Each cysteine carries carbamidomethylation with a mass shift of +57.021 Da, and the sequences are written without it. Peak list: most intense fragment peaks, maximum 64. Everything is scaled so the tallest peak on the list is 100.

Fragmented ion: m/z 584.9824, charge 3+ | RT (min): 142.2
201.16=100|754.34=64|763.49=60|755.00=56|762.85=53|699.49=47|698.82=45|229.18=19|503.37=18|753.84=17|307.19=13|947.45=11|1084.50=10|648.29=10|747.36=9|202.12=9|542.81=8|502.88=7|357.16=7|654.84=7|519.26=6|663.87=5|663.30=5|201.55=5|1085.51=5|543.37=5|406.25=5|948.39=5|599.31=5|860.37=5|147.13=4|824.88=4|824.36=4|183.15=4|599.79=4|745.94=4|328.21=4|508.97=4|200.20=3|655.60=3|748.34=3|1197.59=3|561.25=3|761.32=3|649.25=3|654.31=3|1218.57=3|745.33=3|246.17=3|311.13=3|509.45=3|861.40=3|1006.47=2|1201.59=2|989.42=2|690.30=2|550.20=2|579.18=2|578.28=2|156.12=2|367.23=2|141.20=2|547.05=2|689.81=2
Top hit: DIQAQIHSIVELVCK (near certain, 99%)
Modified residues: only the fixed ones | Elemental formula: C76H129N21O24S | Mass error: +0.8 ppm | Bond coverage: 13 of 14 | Taxon: Mus musculus | Neutral mass: 1751.925 Da | Order not shown by the fragments: D1-I2
Peak assignments:
201.16=100 [a2]|754.34=64 [unassigned]|763.49=60 [unassigned]|755.00=56 [unassigned]|762.85=53 [y13++]|699.49=47 [unassigned]|698.82=45 [y12++]|229.18=19 [b2]|503.37=18 [unassigned]|753.84=17 [y13-H2O++]|307.19=13 [y2]|947.45=11 [y8]|1084.50=10 [y9]|648.29=10 [y5]|747.36=9 [y6]|202.12=9 [unassigned]|542.81=8 [y9++]|502.88=7 [unassigned]|357.16=7 [b3]|654.84=7 [unassigned]|519.26=6 [y4]|663.87=5 [unassigned]|663.30=5 [y11++]|201.55=5 [unassigned]|1085.51=5 [y9 13C]|543.37=5 [unassigned]|406.25=5 [y3]|948.39=5 [y8 13C]|599.31=5 [y10++]|860.37=5 [y7]|147.13=4 [y1]|824.88=4 [unassigned]|824.36=4 [unassigned]|183.15=4 [unassigned]|599.79=4 [unassigned]|745.94=4 [unassigned]|328.21=4 [unassigned]|508.97=4 [unassigned]|200.20=3 [unassigned]|655.60=3 [unassigned]|748.34=3 [y6 13C]|1197.59=3 [y10]|561.25=3 [unassigned]|761.32=3 [unassigned]|649.25=3 [y5 13C]|654.31=3 [unassigned]|1218.57=3 [unassigned]|745.33=3 [unassigned]|246.17=3 [unassigned]|311.13=3 [unassigned]|509.45=3 [unassigned]|861.40=3 [y7 13C]|1006.47=2 [b9]|1201.59=2 [unassigned]|989.42=2 [unassigned]|690.30=2 [unassigned]|550.20=2 [unassigned]|579.18=2 [unassigned]|578.28=2 [unassigned]|156.12=2 [unassigned]|367.23=2 [unassigned]|141.20=2 [unassigned]|547.05=2 [unassigned]|689.81=2 [unassigned]

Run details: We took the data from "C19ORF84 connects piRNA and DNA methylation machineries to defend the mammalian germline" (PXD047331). Source organism: Mus musculus. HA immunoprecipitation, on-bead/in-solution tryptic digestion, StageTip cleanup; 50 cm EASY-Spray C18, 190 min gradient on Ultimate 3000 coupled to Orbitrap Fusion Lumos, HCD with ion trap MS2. Protein digestion was performed with trypsin. The spectra come from Orbitrap Fusion Lumos, and fragmentation was by HCD. Fragment tolerance: 0.5 m/z.